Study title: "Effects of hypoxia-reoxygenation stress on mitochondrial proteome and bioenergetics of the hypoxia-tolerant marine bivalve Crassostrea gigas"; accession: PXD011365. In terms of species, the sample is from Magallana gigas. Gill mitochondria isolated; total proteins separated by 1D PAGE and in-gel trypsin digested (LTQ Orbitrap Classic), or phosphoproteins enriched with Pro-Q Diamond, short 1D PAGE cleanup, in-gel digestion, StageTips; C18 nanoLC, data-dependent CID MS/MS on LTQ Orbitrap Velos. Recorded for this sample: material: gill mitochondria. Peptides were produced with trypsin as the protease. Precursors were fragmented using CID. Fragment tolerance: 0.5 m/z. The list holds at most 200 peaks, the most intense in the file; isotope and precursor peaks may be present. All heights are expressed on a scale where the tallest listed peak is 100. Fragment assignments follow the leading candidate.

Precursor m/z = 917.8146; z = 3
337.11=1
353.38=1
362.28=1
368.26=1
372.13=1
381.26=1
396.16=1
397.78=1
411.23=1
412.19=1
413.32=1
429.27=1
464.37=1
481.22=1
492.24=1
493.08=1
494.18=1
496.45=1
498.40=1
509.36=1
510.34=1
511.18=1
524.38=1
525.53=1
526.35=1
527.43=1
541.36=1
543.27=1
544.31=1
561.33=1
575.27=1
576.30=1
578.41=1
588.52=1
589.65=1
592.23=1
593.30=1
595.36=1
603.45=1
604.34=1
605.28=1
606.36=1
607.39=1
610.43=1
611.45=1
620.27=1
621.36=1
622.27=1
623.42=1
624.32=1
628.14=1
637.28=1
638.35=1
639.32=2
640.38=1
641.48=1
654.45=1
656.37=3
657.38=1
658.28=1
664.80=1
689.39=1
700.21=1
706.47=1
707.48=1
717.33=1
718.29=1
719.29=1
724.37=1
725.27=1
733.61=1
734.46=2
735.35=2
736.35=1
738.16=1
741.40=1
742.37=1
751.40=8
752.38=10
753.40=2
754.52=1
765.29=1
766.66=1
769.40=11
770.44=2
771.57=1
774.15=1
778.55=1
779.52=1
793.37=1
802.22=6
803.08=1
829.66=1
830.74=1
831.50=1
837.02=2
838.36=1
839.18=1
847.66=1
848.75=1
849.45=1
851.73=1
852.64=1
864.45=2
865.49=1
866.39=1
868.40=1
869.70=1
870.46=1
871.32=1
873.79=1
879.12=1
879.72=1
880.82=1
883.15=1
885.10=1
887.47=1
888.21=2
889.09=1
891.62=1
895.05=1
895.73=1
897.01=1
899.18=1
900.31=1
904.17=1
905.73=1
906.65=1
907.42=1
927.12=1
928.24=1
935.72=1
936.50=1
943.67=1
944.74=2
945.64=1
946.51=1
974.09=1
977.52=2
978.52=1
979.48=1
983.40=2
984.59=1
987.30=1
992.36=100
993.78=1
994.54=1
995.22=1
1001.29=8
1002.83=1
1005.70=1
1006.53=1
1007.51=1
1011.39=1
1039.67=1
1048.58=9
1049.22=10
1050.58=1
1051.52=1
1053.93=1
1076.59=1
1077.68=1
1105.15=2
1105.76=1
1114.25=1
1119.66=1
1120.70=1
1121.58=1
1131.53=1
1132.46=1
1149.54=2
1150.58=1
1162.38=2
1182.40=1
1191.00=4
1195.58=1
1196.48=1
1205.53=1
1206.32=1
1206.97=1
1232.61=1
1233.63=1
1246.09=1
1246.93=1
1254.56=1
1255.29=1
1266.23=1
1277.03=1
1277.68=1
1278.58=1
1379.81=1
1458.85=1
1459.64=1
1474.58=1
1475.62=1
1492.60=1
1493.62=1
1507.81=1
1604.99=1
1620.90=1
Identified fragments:
y8: 864.45
y9 +L: 977.52
y15++: 802.22
y19++: 992.36
y20++ +I: 1048.58
y23++ +GNI: 1191.00
b6: 656.37
b7 +I: 769.40
b17++: 888.21
b18++ +L: 944.74
b19++ +L: 1001.29
b7-NH3: 752.38
b6 isotope: 657.38
b7-NH3 isotope: 753.40
b7 isotope: 770.44
y8 isotope: 865.49
y9 isotope: 978.52
Potential peptides:
#1 DQQGNIIPPSVKPGDEVLLPEYGGTK, probable, 90%
Mods: none
Formula: C122H195N31O41
Calculated mass: 2750.4127 Da
Mass error: +3.4 ppm
Observed mass: 2750.422 Da
Order taken from the database: D1-Q3, G4-I6, P8-V11, K12-V17, P20-K26